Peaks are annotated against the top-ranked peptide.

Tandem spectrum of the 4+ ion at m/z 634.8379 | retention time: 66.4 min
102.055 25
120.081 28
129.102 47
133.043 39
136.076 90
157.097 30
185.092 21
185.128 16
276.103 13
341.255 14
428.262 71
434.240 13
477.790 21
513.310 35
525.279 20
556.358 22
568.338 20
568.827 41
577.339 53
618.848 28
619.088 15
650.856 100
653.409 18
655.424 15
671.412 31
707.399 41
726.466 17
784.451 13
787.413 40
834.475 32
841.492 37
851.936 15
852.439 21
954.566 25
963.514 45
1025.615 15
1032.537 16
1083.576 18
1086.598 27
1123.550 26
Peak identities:
- 428.262: y4
- 556.358: y5
- 655.424: y6
- 726.466: y7
- 841.492: y8
- 954.566: y9
- 477.790: y9^2
- 1025.615: y10
- 513.310: y10^2
- 577.339: y11^2
- 650.856: y12^2
- 434.240: y12^3
- 707.399: y13^2
- 787.413: y14^2
- 525.279: y14^3
- 851.936: y15^2
- 341.255: b3
- 671.412: b6
- 834.475: b7
- 963.514: b8
- 1123.550: b9
- 568.338: y11-H2O^2
- 568.827: y11-NH3^2
- 129.102: GV-CO internal
- 157.097: GV internal
- 185.128: AI internal
- 276.103: M[Oxidation]Q internal
- 102.055: imm. E
- 133.043: imm. C(cam)
- 136.076: imm. Y
- 852.439: y15^2+i
Shortlist: {"KLVQTTYEC[Carbamidomethyl]LM[Oxidation]QAIDAVKPGVR": "99%"}
PTMs: carbamidomethylation on C9 and oxidation on M11 | Error: +1.4 ppm | Explained intensity: 85% | Protein's organism: Homo sapiens

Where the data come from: The specimen is from Homo sapiens. The sample: strain: Jurkat; extract: K-GG peptide immunoprecipitation; method: SILAC triple labelling (light/medium/heavy), basic reversed-phase fractionation; fraction: basic reversed-phase fraction 5. Digest: trypsin. The method of fragmentation was HCD.